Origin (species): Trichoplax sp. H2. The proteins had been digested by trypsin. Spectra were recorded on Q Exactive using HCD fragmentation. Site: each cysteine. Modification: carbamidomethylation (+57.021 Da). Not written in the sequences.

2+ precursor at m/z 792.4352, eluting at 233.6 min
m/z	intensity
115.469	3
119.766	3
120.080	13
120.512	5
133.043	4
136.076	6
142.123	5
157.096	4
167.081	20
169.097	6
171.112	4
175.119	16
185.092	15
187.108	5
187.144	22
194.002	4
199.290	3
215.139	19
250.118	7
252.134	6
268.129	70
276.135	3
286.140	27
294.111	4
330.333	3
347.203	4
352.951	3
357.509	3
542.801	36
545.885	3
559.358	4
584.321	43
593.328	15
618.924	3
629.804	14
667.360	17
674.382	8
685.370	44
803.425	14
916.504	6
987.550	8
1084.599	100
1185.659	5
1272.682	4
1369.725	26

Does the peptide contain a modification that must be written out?
No reportable modification.

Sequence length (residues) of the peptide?
Length: 15 residues.

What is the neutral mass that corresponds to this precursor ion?
1582.856 Da, where the mass equals 2 times (m/z − 1.00728).

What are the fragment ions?
157.096: PS-CO internal, 167.081: PS-H2O internal, 169.097: PA internal, 171.112: VA internal, 175.119: y1+, 185.092: PS internal, 187.144: a2+, 215.139: b2+, 268.129: TPS-H2O internal, 286.140: TPS internal, 347.203: y3+, 542.801: y10++, 559.358: y5+, 584.321: y11-H2O++, 593.328: y11++, 674.382: y6+, 685.370: y13++, 803.425: y7+, 916.504: y8+, 987.550: y9+, 1084.599: y10+, 1185.659: y11+, 1272.682: y12+, 1369.725: y13+

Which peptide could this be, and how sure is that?
ITPSTPALEDIVATR, probability 0.99

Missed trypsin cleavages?
No missed sites.

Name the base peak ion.
m/z 1084.599 is assigned as y10+, that is, the last 10 residues (PALEDIVATR), charge 1+.

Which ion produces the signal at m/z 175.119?
The peak at m/z 175.119 comes from y1+, that is, the last residue (R), charge 1+.

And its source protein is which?
SD-repeat containing protein B domain-containing protein (TRIADDRAFT_56039, B3RTT4, Trichoplax adhaerens), residues 358 to 372.